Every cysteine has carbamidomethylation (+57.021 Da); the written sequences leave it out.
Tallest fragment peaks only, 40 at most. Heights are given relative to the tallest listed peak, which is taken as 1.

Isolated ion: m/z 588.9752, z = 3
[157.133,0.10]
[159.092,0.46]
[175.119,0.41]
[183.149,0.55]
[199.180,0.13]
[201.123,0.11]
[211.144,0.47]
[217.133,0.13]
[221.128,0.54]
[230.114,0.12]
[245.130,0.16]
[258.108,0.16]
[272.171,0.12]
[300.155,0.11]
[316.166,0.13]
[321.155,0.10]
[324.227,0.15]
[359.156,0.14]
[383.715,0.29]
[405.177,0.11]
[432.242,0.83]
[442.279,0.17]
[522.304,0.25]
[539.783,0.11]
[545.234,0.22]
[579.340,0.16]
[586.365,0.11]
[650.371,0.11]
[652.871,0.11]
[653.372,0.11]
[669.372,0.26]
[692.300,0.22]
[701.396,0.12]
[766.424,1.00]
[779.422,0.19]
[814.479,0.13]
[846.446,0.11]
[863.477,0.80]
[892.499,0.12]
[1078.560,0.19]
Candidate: WTQEFPLPPFALYR
Match probability: 99%
Chemical formula: C88H121N19O20
Bonds covered: 7 of 13
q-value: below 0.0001
From protein: Anthranilate synthase component 1 (trpE, Q5LRI2)
Residues the ladder does not order: W1-E4, P6-L7, A11-Y13
Peak annotations:
766.424  y6
432.242  y7^2+
863.477  y7
183.149  int. PL-28
211.144  int. PL
159.092  imm. W
175.119  y1
383.715  y6^2+
669.372  y5
522.304  y4
692.300  b5
545.234  b4
245.130  int. FP
258.108  int. QE
359.156  int. TQE
316.166  int. PFA
217.133  int. FP-28
230.114  int. TQ
405.177  int. QEF
846.446  y7-17
321.155  y2-17
Looks chimeric with: TFPLLLDALEAHGLPR, 3+, precursor 588.33. Ions: y2 272.171, y4 442.279, y5 579.340, y6 650.371, y8 892.499, y10 1078.560

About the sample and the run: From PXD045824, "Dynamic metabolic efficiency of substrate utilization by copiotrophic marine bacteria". Species listed for the study: Alteromonas macleodii and Ruegeria pomeroyi DSS-3. Sample conditions: strain: DSS-3; material: cells; medium: glucose + acetate. The proteins had been digested by trypsin. Recorded on Orbitrap Fusion.